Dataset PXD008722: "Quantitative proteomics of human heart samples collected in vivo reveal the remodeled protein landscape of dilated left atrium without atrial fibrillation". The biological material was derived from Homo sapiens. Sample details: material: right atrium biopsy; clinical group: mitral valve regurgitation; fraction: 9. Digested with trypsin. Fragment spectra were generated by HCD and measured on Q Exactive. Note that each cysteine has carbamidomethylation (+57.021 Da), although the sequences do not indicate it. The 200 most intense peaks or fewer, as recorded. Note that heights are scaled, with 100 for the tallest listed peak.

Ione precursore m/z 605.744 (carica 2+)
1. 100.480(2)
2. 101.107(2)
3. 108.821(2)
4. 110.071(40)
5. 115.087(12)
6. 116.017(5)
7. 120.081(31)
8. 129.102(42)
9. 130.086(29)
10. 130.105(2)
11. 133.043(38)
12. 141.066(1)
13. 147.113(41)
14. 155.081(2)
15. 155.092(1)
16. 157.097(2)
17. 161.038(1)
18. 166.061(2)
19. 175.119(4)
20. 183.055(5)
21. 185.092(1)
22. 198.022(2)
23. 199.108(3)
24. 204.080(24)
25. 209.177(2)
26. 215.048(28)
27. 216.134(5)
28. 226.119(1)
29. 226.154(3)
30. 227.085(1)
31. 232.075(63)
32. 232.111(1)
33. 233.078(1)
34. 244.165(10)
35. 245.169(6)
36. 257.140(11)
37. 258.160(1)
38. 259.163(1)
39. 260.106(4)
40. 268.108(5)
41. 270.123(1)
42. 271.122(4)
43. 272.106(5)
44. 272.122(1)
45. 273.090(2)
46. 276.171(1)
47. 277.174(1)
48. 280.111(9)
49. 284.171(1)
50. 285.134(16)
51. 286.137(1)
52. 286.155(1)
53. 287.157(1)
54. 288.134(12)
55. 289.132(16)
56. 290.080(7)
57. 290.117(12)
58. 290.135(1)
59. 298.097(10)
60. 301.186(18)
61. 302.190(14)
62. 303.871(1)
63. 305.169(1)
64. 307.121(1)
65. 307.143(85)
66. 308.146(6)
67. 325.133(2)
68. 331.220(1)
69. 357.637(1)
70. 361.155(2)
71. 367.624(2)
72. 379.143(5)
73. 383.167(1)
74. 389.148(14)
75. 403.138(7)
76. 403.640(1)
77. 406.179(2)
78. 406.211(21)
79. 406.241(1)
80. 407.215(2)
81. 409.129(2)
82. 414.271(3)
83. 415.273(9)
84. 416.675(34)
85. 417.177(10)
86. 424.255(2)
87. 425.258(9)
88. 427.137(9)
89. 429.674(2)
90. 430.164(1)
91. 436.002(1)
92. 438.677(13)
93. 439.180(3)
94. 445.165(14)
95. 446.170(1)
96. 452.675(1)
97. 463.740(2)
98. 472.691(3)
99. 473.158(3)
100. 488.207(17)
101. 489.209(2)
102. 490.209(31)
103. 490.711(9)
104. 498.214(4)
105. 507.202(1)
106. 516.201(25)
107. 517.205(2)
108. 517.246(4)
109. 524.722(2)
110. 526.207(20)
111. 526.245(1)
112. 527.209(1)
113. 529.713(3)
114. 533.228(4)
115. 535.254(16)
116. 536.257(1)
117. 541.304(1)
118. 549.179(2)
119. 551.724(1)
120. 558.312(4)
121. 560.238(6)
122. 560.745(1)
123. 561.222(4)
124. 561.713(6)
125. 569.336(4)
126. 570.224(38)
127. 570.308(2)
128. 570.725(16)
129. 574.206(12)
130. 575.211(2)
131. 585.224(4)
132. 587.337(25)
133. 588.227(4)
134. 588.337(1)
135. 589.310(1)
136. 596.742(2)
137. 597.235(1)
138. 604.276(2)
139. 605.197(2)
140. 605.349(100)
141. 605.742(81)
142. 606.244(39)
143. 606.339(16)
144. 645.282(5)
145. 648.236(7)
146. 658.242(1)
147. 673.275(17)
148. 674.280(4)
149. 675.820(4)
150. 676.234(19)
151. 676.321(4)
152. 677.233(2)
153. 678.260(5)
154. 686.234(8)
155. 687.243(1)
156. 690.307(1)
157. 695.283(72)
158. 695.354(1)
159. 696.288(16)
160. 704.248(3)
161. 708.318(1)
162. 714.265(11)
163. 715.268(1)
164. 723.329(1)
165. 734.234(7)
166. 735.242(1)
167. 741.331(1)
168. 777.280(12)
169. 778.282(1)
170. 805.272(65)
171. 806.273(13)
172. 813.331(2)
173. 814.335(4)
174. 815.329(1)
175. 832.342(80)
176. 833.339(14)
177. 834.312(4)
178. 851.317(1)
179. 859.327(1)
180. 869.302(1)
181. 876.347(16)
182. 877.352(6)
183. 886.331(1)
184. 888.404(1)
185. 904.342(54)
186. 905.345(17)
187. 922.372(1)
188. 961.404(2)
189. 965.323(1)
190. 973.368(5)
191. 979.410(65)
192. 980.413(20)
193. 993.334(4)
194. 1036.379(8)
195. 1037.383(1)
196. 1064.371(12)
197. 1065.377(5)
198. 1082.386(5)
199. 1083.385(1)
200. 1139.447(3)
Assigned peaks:
y1 +K 147.113
y2 +C 307.143
y3 +V 406.211
y4 +E 535.254
y5 +C 695.283
y6 +H 832.342
y6++ 416.675
y7 +F 979.410
y7++ 490.209
y8 +C 1139.447
y8++ 570.224
b2 +AC 232.075
b3 +F 379.143
b4 +H 516.201
b5 +C 676.234
b6 +E 805.272
b6++ 403.138
b7 +V 904.342
b7++ 452.675
b8 +C 1064.371
y1-H2O 129.102
y1-NH3 130.086
y2-H2O 289.132
y2-NH3 290.117
y4-H2O 517.246
y5-NH3 678.260
y6-H2O 814.335
y7-H2O 961.404
y8-H2O++ 561.222
y8-NH3++ 561.713
b7-H2O 886.331
a2 204.080
a4 488.207
a5 648.236
a6 777.280
a7 876.347
a8 1036.379
precursor-H2O++ 596.742
precursor-NH3++ 597.235
precursor++ 605.742
internal-VC-CO 232.111
internal-FH-CO 257.140
internal-VC 260.106
internal-FH 285.134
internal-CE 290.080
internal-HC 298.097
internal-CEV 389.148
internal-HCE-H2O 409.129
internal-HCE 427.137
internal-CFH 445.165
internal-HCEV 526.207
internal-CEVC 549.179
internal-FHCE 574.206
internal-CFHC 605.197
K immonium 101.107
H immonium 110.071
F immonium 120.081
C(cam) immonium 133.043
y1-H2O isotope 130.105
b2 isotope 233.078
internal-FH isotope 286.137
y2-H2O isotope 290.135
y2 isotope 308.146
b6++ isotope 403.640
y3 isotope 407.215
y6++ isotope 417.177
internal-CFH isotope 446.170
a4 isotope 489.209
y7++ isotope 490.711
b4 isotope 517.205
internal-HCEV isotope 527.209
y4 isotope 536.257
y8++ isotope 570.725
internal-FHCE isotope 575.211
precursor++ isotope 606.244
b5 isotope 677.233
y5 isotope 696.288
a6 isotope 778.282
b6 isotope 806.273
y6 isotope 833.339
a7 isotope 877.352
b7 isotope 905.345
y7 isotope 980.413
a8 isotope 1037.383
b8 isotope 1065.377
Candidate peptides:
#1 ACFHCEVCK	99%
Modifications: only the fixed ones
Molecular formula: C49H75N15O15S3
Calculated mass: 1209.4729 Da
Explained intensity: 73%
From protein: Nebulin-related-anchoring protein (NRAP, Q86VF7)
Residues: 29-37
Order not shown by the fragments: none